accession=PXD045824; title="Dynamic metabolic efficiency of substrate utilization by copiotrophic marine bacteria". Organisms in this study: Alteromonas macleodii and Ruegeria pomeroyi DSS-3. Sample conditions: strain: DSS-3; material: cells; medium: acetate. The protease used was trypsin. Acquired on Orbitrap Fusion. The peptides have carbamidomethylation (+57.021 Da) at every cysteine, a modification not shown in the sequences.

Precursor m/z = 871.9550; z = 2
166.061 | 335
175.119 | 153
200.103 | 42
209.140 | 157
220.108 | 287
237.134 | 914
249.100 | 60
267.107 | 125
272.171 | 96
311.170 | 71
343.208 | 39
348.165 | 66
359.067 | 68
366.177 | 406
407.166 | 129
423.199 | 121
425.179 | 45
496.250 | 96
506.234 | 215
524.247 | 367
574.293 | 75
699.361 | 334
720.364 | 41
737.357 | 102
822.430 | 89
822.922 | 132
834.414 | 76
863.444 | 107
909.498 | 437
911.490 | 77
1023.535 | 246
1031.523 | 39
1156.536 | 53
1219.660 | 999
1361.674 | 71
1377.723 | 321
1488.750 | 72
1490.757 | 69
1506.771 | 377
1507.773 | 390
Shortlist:
- VHEGTPVNPLPMQAPR	0.99
Calculated monoisotopic mass: 1741.8934 Da
Matched intensity: 81%
Backbone bonds with an ion: 10 of 15
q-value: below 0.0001
Source protein: peptidoglycan glycosyltransferase (SPO3725, Q5LM39)
Taxon: Ruegeria pomeroyi
Neutral mass: 1741.895 Da
Order taken from the database: V1-H2, P6-V7, P9-L10, P11-Q13
Fragment ions: 175.119: y1 | 200.103: internal QA | 209.140: a2 | 237.134: b2 | 249.100: internal HE-H2O | 267.107: internal HE | 272.171: y2 | 311.170: internal PVN | 343.208: y3 | 348.165: b3-H2O | 366.177: b3 | 423.199: b4 | 425.179: internal HEGT | 496.250: a5 | 506.234: b5-H2O | 524.247: b5 | 699.361: y6 | 720.364: b7 | 834.414: b8 | 863.444: p-NH3++ | 909.498: y8 | 1023.535: y9 | 1219.660: y11 | 1377.723: y13 | 1488.750: y14-H2O | 1506.771: y14 | 1507.773: y14 isotope